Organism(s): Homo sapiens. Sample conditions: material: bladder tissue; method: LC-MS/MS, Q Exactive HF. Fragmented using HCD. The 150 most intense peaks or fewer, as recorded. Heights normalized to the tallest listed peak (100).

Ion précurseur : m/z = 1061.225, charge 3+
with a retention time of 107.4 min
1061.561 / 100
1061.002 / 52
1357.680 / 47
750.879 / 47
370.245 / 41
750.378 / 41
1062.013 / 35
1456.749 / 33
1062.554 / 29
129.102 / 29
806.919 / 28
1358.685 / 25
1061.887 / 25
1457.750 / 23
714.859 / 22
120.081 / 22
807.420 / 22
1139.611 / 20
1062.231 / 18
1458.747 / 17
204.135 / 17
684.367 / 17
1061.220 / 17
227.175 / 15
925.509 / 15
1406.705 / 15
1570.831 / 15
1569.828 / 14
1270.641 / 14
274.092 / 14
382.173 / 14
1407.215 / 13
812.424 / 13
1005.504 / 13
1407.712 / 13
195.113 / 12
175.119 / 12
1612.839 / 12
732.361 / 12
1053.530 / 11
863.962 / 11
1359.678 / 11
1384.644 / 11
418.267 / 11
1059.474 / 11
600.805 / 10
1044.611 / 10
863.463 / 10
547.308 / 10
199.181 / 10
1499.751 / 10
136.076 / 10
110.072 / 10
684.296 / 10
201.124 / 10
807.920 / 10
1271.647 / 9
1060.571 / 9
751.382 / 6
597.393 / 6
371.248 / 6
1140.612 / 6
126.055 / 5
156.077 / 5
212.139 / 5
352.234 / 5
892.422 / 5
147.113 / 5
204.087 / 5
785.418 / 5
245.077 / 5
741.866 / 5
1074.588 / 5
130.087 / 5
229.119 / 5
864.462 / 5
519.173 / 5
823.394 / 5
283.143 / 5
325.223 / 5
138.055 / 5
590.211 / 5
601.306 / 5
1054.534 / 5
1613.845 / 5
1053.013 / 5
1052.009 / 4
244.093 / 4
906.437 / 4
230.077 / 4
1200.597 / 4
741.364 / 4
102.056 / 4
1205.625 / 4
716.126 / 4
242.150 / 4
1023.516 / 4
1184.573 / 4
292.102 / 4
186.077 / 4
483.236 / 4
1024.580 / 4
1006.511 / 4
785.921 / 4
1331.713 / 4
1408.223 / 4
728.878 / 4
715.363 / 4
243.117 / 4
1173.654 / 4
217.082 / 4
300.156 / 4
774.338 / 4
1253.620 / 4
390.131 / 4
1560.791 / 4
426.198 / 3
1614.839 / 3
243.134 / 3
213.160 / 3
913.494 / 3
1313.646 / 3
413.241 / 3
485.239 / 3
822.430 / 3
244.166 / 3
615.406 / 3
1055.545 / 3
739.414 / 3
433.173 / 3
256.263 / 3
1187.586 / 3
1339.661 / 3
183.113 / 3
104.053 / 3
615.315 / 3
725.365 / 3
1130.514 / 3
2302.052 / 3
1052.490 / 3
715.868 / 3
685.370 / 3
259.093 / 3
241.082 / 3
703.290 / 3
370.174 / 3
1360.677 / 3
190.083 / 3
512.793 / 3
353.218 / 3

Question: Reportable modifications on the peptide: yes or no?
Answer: Negative.

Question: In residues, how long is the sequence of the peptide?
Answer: Length: 29 residues.

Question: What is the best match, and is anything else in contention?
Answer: KIQPGSQQADFLDALIVSMDVIQHETIGK - 0.99

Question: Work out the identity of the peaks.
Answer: 102.056: E immonium | 104.053: M immonium | 110.072: H immonium | 120.081: F immonium | 129.102: y1-H2O | 130.087: y1-NH3 | 147.113: y1 | 199.181: int LI-CO | 201.124: y4-NH3^2 | 204.135: y2 | 213.160: int IV | 227.175: int LI | 229.119: int LD | 242.150: int IQ | 300.156: int LDA | 352.234: b3-H2O | 353.218: b3-NH3 | 370.174: int QPGS | 370.245: b3 | 371.248: b3+i | 413.241: int LDAL | 418.267: y4 | 433.173: int VSMD | 512.793: y9^2 | 547.308: y5 | 600.805: b11^2 | 601.306: b11^2+i | 684.367: y6 | 685.370: y6+i | 714.859: b13^2 | 715.363: b13^2+i | 715.868: b13^2+2i | 728.878: y13^2 | 739.414: b7 | 741.866: b14-NH3^2 | 750.378: b14^2 | 750.879: b14^2+i | 751.382: b14^2+2i | 785.418: y14^2 | 785.921: y14^2+i | 806.919: b15^2 | 807.420: b15^2+i | 807.920: b15^2+2i | 812.424: y7 | 863.463: b16^2 | 863.962: b16^2+i | 864.462: b16^2+2i | 925.509: y8 | 1024.580: y9 | 1053.530: b10 | 1054.534: b10+i | 1055.545: b10+2i | 1061.220: p^3 | 1139.611: y10 | 1140.612: y10+i | 1200.597: b11 | 1253.620: y11-NH3 | 1270.641: y11 | 1271.647: y11+i | 1339.661: y12-H2O | 1357.680: y12 | 1358.685: y12+i | 1359.678: y12+2i | 1360.677: y12+3i | 1406.705: y26^2 | 1407.215: y26^2+i | 1407.712: y26^2+2i | 1408.223: y26^2+3i | 1456.749: y13 | 1457.750: y13+i | 1458.747: y13+2i | 1499.751: b14 | 1569.828: y14 | 1570.831: y14+i | 1612.839: b15 | 1613.845: b15+i | 1614.839: b15+2i

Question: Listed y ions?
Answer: y1, y2, y4, y5, y6, y7, y8, y9, y10, y11, y12, y13, y14 and y26.

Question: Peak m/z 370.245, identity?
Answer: Peak at m/z 370.245, assigned b3: the first 3 residues (KIQ), charge 1+.